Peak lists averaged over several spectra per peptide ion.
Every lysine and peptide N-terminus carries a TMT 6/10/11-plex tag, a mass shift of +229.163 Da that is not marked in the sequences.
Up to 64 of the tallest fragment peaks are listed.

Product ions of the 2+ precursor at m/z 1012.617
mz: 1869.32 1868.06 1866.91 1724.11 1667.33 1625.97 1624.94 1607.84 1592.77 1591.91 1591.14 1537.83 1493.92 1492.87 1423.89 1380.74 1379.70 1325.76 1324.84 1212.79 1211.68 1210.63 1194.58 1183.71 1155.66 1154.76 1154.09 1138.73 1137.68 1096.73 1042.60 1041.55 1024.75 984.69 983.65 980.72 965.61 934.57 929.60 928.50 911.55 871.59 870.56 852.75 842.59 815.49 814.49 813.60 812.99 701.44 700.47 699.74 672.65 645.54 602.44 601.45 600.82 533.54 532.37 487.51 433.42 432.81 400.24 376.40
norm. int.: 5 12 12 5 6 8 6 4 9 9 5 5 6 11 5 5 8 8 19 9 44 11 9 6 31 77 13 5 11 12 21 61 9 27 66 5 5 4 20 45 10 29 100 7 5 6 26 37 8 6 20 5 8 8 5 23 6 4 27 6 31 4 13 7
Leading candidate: AVSNVNNIIGPAIVGK
Confidence in the match: high, 99%
Mods: only the fixed ones | Elemental formula: C85[13C]8H160N22[15N]2O25 | Source protein: Enolase 1 (ENO1, P26301) | Organism: Zea mays | Stretches of unproven order: P11-A12
Peak assignments: 376.40: y1 | 433.42: y2 | 532.37: y3 | 645.54: y4 | 813.60: y6 | 870.56: y7 | 983.65: y8 | 1096.73: y9 | 1210.63: y10 | 1324.84: y11 | 1423.89: y12 | 1537.83: y13 | 1624.94: y14 | 812.99: y14(2+) | 1724.11: y15 | 400.24: b2 | 487.51: b3 | 601.45: b4 | 700.47: b5 | 814.49: b6 | 928.50: b7 | 1041.55: b8 | 1154.76: b9 | 1211.68: b10 | 1379.70: b12 | 1492.87: b13 | 1591.91: b14 | 965.61: y8-H2O | 1607.84: y14-NH3 | 911.55: b7-NH3 | 1137.68: b9-NH3 | 1194.58: b10-NH3 | 1183.71: a10 | 533.54: y3 isotope | 602.44: b4 isotope | 701.44: b5 isotope | 815.49: b6 isotope | 871.59: y7 isotope | 929.60: b7 isotope | 984.69: y8 isotope | 1042.60: b8 isotope | 1138.73: b9-NH3 isotope | 1155.66: b9 isotope | 1212.79: b10 isotope | 1325.76: y11 isotope | 1380.74: b12 isotope | 1493.92: b13 isotope | 1592.77: b14 isotope

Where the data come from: The sample was obtained from Zea mays. Fragmentation technique: CID. Fragment m/z values are accurate only to about 0.5.